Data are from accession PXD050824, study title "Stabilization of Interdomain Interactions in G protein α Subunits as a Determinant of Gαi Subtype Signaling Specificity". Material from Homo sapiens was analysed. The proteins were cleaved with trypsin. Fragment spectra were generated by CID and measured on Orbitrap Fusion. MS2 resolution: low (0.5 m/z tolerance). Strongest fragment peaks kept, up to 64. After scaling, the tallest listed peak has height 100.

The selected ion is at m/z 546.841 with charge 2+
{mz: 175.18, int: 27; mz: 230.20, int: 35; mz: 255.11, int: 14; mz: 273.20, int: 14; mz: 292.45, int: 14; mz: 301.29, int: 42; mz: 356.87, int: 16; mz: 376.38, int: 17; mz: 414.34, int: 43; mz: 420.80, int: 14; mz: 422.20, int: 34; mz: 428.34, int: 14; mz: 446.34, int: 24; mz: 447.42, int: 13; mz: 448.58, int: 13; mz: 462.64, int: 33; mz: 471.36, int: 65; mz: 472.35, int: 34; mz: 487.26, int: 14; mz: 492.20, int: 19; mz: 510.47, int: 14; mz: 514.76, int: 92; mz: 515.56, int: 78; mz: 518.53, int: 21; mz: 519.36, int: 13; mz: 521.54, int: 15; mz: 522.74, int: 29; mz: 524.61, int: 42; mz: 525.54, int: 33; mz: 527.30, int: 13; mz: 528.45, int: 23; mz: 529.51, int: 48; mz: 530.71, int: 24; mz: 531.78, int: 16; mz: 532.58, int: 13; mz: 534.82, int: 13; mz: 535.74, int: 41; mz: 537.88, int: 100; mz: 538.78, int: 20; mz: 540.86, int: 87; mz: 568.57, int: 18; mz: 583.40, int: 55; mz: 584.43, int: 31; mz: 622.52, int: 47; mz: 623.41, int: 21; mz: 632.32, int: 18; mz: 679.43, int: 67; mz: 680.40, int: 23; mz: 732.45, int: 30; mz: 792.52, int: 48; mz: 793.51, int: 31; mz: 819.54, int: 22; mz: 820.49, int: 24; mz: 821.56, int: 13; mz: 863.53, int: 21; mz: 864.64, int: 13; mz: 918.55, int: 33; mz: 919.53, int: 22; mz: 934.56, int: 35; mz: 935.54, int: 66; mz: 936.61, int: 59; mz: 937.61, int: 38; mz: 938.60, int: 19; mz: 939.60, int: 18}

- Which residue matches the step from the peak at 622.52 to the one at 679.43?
  Delta = 56.91; match: glycine (G) (residue mass 57.02).

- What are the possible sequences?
  [TMT6plex]-ALGPPPGVR (99%)

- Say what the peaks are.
  y1 = 175.18; a1 = 273.20; b1 = 301.29; b2 = 414.34; y4 = 428.34; b3 = 471.36; precursor-H2O^2 = 537.88; y6 = 622.52; y6 13C = 623.41; y7 = 679.43; y7 13C = 680.40; y8 = 792.52; y8 13C = 793.51; b7 = 819.54; b8 = 918.55; b8 13C = 919.53

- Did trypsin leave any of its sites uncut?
  None.

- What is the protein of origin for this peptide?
  Fos-related antigen 1 (FOSL1, P15407), residues 85 to 93.

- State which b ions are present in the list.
  b1, b2, b3, b7 and b8.

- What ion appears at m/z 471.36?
  The identity of the m/z 471.36 peak is b3: the first 3 residues (ALG), charge 1+.